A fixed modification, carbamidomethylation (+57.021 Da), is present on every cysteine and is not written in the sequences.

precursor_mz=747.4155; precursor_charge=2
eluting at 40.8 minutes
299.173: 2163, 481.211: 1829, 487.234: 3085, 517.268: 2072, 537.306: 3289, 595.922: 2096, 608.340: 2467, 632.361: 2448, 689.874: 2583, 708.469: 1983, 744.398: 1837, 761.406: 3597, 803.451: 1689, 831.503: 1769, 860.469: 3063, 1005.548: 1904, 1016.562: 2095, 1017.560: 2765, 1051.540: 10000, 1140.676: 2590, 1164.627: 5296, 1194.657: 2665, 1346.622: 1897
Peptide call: APSPALATVQDLLTP (moderate)
Labelled peaks: b11+ 1051.54 | b12+ 1164.63 | b6+ 537.31 | b7+ 608.34

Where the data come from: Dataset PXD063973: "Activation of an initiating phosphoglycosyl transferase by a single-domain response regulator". Organism(s): Myxococcus xanthus DK 1622. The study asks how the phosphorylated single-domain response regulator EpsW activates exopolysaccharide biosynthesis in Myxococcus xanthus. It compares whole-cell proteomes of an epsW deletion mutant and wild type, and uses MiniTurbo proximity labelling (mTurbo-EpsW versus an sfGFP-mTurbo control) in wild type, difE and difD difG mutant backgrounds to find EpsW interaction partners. Digestion was done with trypsin. Instrument and fragmentation method: Orbitrap Exploris 480, HCD.